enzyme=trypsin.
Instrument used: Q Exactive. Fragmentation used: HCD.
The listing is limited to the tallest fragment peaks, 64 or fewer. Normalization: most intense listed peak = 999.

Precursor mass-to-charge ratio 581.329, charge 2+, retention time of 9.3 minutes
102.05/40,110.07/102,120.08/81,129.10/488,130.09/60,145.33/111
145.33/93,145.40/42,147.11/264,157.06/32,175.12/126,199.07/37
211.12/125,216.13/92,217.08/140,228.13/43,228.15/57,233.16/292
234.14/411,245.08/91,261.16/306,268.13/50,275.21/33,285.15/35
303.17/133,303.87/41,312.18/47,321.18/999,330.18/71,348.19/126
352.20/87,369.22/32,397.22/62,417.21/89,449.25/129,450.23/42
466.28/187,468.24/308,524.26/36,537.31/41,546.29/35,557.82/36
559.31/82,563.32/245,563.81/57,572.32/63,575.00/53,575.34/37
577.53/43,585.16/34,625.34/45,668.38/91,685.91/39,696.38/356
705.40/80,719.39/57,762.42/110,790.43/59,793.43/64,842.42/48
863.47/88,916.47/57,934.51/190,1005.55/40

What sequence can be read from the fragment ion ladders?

Precursor at m/z 581.329 and 2+, hence neutral mass 1160.643 Da.

y series | from C-terminus | start H2O + H+ (19.018):
y1 175.12: +156.10 = R
y3 369.22: +194.10 = maybe G + H, or P + P; order not shown
y4 466.28: +97.06 = P
y 705.40: +239.12 = an unresolved gap
y 762.42: +57.02 = G
y 863.47: +101.05 = T
y 934.51: +71.04 = A
Spacing between the final y ion and MH+: 227.14 = maybe A + R, or L/I + N, or Q + V; order not shown

Starting from a proton (1.007), the b series reads from the N-terminus:
b2 228.15: +227.14 = maybe A + R, or L/I + N, or Q + V; order not shown
b 625.34: +397.19 = an unresolved gap
b 696.38: +71.04 = A
b 793.43: +97.05 = P
The last b ion falls 350.21 short of MH+ minus water, which corresponds to an unresolved gap

Between the cleavages of b 625.34 and y 705.40, by the precursor mass: 168.08 = maybe A + P; order not shown

These singly charged ions give only part of the sequence: {227.14}ATG{168.08}AP{194.10}R.

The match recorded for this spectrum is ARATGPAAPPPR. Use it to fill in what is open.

227.14: AR, 227.138 by calculation
168.08: PA, 168.090 by calculation
194.10: PP, 194.106 by calculation
Peptide mass: 1160.641 Da (calculated).

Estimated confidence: 99%
Marked peaks: 696.38 (b8) | 934.51 (y10) | 466.28 (y4) | 449.25 (y4-NH3) | 175.12 (y1) | 211.12 (b2-NH3) | 762.42 (y8) | 668.38 (a8) | 863.47 (y9) | 352.20 (y3-NH3) | 705.40 (y7) | 793.43 (b9) | 572.32 (parent-H2O++) | 397.22 (b9++) | 228.15 (b2) | 625.34 (b7) | 369.22 (y3)